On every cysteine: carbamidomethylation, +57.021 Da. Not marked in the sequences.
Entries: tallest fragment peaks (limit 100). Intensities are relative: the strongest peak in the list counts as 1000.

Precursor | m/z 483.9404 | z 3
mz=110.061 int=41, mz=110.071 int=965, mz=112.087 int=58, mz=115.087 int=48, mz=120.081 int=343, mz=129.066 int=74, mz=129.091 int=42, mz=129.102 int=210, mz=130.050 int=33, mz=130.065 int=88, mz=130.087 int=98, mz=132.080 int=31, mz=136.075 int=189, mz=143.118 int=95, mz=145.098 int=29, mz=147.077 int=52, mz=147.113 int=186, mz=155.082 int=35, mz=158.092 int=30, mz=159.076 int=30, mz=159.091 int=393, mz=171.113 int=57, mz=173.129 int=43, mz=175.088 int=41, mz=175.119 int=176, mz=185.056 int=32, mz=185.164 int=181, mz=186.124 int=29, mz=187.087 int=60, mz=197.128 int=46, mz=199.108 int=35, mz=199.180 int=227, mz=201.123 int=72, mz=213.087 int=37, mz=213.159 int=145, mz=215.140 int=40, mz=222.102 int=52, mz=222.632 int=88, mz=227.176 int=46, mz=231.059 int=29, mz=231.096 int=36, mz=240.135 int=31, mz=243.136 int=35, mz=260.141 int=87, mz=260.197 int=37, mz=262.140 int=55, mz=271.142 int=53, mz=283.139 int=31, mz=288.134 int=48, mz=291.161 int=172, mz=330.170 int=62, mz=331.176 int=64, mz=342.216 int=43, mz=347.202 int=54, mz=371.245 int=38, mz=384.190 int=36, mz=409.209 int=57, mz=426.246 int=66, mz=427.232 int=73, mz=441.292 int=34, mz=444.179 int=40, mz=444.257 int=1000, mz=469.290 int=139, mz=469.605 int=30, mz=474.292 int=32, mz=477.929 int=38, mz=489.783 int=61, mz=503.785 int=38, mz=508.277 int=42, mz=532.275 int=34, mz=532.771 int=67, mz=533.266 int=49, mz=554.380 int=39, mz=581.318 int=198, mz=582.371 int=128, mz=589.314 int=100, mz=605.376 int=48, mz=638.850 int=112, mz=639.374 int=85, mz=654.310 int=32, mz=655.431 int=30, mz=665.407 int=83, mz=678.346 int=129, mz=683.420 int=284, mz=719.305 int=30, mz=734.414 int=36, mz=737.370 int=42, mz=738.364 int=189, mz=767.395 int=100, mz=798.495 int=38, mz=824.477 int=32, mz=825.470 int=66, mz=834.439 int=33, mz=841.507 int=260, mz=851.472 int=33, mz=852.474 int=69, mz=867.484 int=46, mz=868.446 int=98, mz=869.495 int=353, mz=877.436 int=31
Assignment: [Carbamyl]-RVGIITWHPTAR
Posterior probability: 0.55
Measured neutral mass: 1448.799 Da
Peak labels: 175.119 is y1 +R | 347.202 is y3 +TA | 444.257 is y4 +P | 222.632 is y4^2 | 581.318 is y5 +H | 291.161 is y5^2 | 767.395 is y6 +W | 868.446 is y7 +T | 469.290 is b4 | 582.371 is b5 +I | 683.420 is b6 +T | 342.216 is b6^2 | 869.495 is b7 +W | 503.785 is b8^2 +H | 158.092 is y1-17 | 426.246 is y4-18 | 427.232 is y4-17 | 665.407 is b6-18 | 852.474 is b7-17 | 441.292 is a4 | 554.380 is a5 | 655.431 is a6 | 841.507 is a7 | 143.118 is GI-28 internal | 171.113 is GI internal | 197.128 is IT-18 internal | 199.108 is PT internal | 199.180 is II-28 internal | 215.140 is IT internal | 227.176 is II internal | 260.141 is TW-28 internal | 288.134 is TW internal | 110.071 is Imm-H | 112.087 is Imm-R-17 | 159.091 is Imm-W

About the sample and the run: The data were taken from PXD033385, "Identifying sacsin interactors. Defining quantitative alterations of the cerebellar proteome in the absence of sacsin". The study covers Homo sapiens and Mus musculus. Experimental condition: strain: C57BL/6; material: cerebellum; genotype: Sacs knockout; extract: whole tissue lysate (8 M urea); method: Orbitrap Exploris 480. The proteins were cleaved with trypsin. Precursors were fragmented using HCD.